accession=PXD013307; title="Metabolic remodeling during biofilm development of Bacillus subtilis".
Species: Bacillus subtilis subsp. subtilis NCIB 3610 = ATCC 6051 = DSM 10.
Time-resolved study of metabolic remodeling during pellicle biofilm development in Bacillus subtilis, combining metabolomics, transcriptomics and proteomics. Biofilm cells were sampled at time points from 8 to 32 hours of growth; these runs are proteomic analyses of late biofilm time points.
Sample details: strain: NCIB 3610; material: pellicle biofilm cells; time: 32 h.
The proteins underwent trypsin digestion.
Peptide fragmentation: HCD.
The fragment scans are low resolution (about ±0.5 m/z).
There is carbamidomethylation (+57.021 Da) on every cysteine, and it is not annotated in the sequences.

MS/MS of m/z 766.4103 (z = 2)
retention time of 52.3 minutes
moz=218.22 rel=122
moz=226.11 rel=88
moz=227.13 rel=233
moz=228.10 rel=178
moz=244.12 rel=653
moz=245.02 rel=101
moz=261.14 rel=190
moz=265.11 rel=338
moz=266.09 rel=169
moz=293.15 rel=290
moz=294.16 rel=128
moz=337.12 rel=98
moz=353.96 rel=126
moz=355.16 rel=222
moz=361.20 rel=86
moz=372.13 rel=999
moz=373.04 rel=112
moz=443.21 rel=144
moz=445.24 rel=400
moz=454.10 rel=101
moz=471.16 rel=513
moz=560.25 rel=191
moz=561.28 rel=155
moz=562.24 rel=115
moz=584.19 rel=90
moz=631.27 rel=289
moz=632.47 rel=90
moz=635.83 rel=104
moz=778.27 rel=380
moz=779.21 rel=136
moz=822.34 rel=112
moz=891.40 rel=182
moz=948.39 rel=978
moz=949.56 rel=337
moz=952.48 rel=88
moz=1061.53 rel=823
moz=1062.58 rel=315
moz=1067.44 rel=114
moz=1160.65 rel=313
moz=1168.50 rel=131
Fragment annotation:
| m/z | ion |
|---|---|
| 218.22 | y2 |
| 226.11 | b2-18 |
| 227.13 | b2-17 |
| 244.12 | b2 |
| 353.96 | b3-18 |
| 355.16 | b3-17 |
| 372.13 | b3 |
| 373.04 | b3 13C |
| 443.21 | a4 |
| 445.24 | y5 |
| 454.10 | b4-17 |
| 471.16 | b4 |
| 560.25 | y6 |
| 584.19 | b5 |
| 631.27 | y7 |
| 635.83 | y13-18(2+) |
| 778.27 | y8 |
| 779.21 | y8 13C |
| 891.40 | y9 |
| 948.39 | y10 |
| 949.56 | y10 13C |
| 1061.53 | y11 |
| 1062.58 | y11 13C |
| 1160.65 | y12 |
Candidate sequences: {"DQQVLGLFADGGLAK": 0.99}
Error: +1.2 ppm | Intensity explained: 77% | Backbone bonds with an ion: 10 of 14 | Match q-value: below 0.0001 | Protein: Alkaline phosphatase 4 (phoA, P19406) | Taxon: Bacillus subtilis | Neutral mass: 1530.806 Da | Stretches of unproven order: D1-Q2, G11-L13, A14-K15